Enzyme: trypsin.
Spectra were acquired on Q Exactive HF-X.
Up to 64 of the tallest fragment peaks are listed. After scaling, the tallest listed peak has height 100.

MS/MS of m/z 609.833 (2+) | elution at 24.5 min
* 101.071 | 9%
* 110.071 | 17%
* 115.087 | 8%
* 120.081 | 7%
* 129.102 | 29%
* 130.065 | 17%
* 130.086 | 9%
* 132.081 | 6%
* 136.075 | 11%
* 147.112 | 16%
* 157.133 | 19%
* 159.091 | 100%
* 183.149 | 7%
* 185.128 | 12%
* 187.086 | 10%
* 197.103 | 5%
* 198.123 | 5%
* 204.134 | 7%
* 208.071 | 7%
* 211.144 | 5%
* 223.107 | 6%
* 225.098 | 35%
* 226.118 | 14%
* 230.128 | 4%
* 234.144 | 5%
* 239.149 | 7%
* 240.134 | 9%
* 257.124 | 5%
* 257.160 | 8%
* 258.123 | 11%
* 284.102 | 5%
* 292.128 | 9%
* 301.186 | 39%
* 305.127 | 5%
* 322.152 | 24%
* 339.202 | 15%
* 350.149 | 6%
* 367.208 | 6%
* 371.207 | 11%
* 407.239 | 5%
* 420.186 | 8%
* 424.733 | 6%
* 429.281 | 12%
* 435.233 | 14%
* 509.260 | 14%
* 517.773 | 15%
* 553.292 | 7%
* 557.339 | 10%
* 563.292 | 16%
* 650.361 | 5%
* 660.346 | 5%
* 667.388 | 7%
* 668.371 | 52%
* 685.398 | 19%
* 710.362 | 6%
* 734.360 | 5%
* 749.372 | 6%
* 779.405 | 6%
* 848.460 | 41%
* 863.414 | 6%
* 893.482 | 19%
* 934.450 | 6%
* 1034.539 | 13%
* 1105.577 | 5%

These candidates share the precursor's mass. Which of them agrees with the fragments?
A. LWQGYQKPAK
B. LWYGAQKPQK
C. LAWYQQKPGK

LAWYQQKPGK, option C. Matching the b and y ions to the spectrum gives 3 for A, 3 for B and 14 for C.

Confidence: 99%
Assigned peaks:
101.071: immonium Q
129.102: y1-H2O
130.086: y1-NH3
136.075: immonium Y
147.112: y1
157.133: a2
159.091: immonium W
185.128: b2
204.134: y2
230.128: int AW-CO
257.124: int QQ
257.160: int QK
258.123: int AW
292.128: int YQ
301.186: y3
322.152: int WY-CO
350.149: int WY
371.207: b3
420.186: int YQQ
424.733: y7^2+
429.281: y4
509.260: y8-NH3^2+
517.773: y8^2+
553.292: y9^2+
557.339: y5
668.371: y6-NH3
685.398: y6
848.460: y7
1034.539: y8
1105.577: y9